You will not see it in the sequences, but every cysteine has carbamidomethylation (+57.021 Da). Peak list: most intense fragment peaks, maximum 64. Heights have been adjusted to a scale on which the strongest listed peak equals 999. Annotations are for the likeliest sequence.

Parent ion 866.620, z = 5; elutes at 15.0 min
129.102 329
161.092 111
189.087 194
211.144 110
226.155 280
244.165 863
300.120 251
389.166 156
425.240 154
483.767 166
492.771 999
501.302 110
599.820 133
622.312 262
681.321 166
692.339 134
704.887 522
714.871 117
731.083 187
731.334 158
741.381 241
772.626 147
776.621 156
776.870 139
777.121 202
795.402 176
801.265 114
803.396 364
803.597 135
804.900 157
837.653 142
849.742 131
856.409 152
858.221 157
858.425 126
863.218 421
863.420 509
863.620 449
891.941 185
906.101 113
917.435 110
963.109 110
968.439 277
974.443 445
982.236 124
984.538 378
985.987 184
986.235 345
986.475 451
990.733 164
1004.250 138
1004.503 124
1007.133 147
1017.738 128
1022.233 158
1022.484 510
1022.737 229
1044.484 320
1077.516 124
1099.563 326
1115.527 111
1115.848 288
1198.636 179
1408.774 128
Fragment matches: 244.165 is y2+, 501.302 is y4+, 984.538 is y8+, 492.771 is y8++, 1099.563 is y9+, 1198.636 is y10+, 599.820 is y10++, 1408.774 is y12+, 704.887 is y12++, 891.941 is y16++, 795.402 is y21+++, 189.087 is b2+, 389.166 is b4+, 986.475 is b9+, 1115.527 is b10+, 622.312 is b11++, 714.871 is b13++, 849.742 is b23+++, 974.443 is b27+++, 1044.484 is b29+++, 1077.516 is b30+++, 1115.848 is b31+++, 129.102 is y1-H2O+, 226.155 is y2-H2O+, 483.767 is y8-H2O++, 300.120 is b3-H2O+, 856.409 is b16-H2O++, 161.092 is a2+, 863.218 is parent-NH3^5, 211.144 is internal-PI, 425.240 is internal-DPIV, 741.381 is internal-PEKEKE, 863.420 is parent-NH3^5 13C, 863.620 is parent-NH3^5 13C2
Rank 1: TSEAPKKDEEKGKEGDSEKESEKSDGDPIVDPEKEKEPK (90%)
Molecular formula: C180H294N48O75
Calculated mass: 4328.0667 Da
Matched intensity: 65%
Backbone bonds with an ion: 14 of 38
Source protein: SWI/SNF complex subunit SMARCC2 (SMARCC2, Q8TAQ2)
Species: Homo sapiens
Precursor neutral mass: 4328.064 Da
Order taken from the database: T1-S2, E3-A4, P5-E9, G12-K13, E14-E18, K19-K23, S24-D27, P28-I29, P32-E35, K36-E37, P38-K39

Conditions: The sample was obtained from Homo sapiens. The sample: clinical group: histologically normal; time: fetal; material: ovary; extract: basic reversed-phase peptide fractionation; method: basic reversed-phase fractionation, LTQ Orbitrap Elite; fraction: 02. The protease here was trypsin. The peptide ions were fragmented by HCD.